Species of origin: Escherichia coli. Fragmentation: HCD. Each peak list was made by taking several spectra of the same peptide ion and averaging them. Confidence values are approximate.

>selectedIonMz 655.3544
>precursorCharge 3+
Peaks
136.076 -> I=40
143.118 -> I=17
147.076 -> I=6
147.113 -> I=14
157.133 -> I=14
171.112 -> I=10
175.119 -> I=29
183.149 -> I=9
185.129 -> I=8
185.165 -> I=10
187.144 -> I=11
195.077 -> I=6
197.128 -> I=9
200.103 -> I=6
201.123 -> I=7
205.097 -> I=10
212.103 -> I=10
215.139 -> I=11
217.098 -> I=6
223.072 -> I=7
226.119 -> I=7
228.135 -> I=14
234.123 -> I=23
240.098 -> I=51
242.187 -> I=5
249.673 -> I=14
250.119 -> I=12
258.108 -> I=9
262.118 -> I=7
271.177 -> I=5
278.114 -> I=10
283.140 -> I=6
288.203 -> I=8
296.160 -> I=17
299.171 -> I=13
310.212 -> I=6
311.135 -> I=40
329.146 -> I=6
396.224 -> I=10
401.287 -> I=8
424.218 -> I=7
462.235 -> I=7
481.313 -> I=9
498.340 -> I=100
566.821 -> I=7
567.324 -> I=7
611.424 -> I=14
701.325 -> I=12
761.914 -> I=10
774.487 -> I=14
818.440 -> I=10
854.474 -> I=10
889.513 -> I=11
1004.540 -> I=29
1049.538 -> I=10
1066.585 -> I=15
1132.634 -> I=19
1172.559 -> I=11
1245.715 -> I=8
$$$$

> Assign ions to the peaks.
498.340,y4
240.098,b2-H2O
136.076,Y immonium
311.135,b3-H2O
175.119,y1
1004.540,y8
1132.634,y9
774.487,y6
249.673,y4^2
157.133,internal AI-CO
228.135,internal IN
611.424,y5
299.171,internal AIN
250.119,internal NY-CO
701.325,b6-H2O
889.513,y7
1172.559,b10-H2O
278.114,internal NY
761.914,y12^2
258.108,b2
481.313,y4-NH3
1245.715,y10
401.287,y3
185.129,internal AI
288.203,y2
567.324,y9^2 iso1
566.821,y9^2
424.218,b4-H2O
462.235,internal AINY
200.103,internal QA
329.146,b3
242.187,internal LK
271.177,y2-NH3

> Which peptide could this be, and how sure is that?
EQAINYLKDDYLPLIR (near certain, 99%)

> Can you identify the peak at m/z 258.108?
m/z 258.108 is labelled b2, which refers to the first 2 residues (EQ), charge 1+.